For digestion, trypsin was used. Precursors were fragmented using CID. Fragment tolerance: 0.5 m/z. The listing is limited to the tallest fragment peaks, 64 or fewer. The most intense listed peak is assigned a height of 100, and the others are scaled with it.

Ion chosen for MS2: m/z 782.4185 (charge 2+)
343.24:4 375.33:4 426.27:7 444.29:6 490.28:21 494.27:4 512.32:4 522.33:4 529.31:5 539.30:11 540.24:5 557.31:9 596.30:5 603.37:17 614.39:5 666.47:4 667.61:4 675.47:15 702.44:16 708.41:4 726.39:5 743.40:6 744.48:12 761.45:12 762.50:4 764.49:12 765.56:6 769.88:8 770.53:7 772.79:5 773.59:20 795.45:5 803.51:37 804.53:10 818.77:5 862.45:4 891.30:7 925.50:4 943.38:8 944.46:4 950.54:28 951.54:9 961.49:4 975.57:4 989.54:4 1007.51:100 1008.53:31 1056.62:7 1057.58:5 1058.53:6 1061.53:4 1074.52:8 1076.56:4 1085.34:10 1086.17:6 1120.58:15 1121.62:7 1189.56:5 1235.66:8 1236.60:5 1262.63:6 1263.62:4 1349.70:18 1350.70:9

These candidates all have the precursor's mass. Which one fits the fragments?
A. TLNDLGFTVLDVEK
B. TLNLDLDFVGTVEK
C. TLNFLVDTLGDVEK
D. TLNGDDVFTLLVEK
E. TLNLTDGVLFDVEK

A fits best.

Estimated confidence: confident
Annotated peaks:
| m/z | ion |
|---|---|
| 375.33 | y3 |
| 426.27 | b4-H2O |
| 444.29 | b4 |
| 490.28 | y4 |
| 529.31 | a5 |
| 539.30 | b5-H2O |
| 557.31 | b5 |
| 596.30 | b6-H2O |
| 603.37 | y5 |
| 614.39 | b6 |
| 675.47 | y12^2+ |
| 702.44 | y6 |
| 743.40 | b7-H2O |
| 744.48 | b7-NH3 |
| 761.45 | b7 |
| 762.50 | b7 M+1 |
| 773.59 | parent-H2O^2+ |
| 803.51 | y7 |
| 804.53 | y7 M+1 |
| 862.45 | b8 |
| 950.54 | y8 |
| 951.54 | y8 M+1 |
| 961.49 | b9 |
| 989.54 | y9-H2O |
| 1007.51 | y9 |
| 1008.53 | y9 M+1 |
| 1056.62 | b10-H2O |
| 1074.52 | b10 |
| 1120.58 | y10 |
| 1121.62 | y10 M+1 |
| 1189.56 | b11 |
| 1235.66 | y11 |
| 1236.60 | y11 M+1 |
| 1349.70 | y12 |
| 1350.70 | y12 M+1 |